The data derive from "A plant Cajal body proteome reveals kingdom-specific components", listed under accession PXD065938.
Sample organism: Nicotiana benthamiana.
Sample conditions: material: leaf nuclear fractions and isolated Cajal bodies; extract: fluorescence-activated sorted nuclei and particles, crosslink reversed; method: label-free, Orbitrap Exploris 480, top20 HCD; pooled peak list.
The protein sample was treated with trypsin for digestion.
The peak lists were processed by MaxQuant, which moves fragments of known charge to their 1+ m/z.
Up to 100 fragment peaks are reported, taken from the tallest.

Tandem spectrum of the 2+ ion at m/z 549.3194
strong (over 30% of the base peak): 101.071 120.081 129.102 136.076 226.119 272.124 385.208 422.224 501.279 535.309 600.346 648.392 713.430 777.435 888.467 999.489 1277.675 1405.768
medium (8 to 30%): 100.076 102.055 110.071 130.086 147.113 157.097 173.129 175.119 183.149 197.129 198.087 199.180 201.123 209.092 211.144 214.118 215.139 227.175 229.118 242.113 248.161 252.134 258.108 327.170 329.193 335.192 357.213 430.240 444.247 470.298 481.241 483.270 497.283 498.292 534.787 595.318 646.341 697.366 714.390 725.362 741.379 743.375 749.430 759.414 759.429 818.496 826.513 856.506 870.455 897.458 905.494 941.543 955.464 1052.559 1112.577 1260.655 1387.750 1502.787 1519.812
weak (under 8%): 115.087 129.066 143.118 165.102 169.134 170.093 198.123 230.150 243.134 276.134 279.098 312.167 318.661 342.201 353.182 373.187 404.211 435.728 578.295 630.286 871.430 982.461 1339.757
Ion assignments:
175.119 y1
329.193 y3
430.240 y4
501.279 y5
600.346 y6
713.430 y7
826.513 y8
941.543 y9
157.097 b2
272.124 b3
385.208 b4
498.292 b5
312.167 y3-NH3
483.270 y5-H2O
129.102 a2
357.213 a4
470.298 a5
342.201 int(DIL)
Candidate: GVDILVATPGR, probability 99%
Molecular formula: C48H84N14O15
Theoretical neutral mass: 1096.6241 Da
Share of listed intensity explained: 30%
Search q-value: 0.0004
Precursor neutral mass: 1096.624 Da
Stretches of unproven order: G1-V2, P9-G10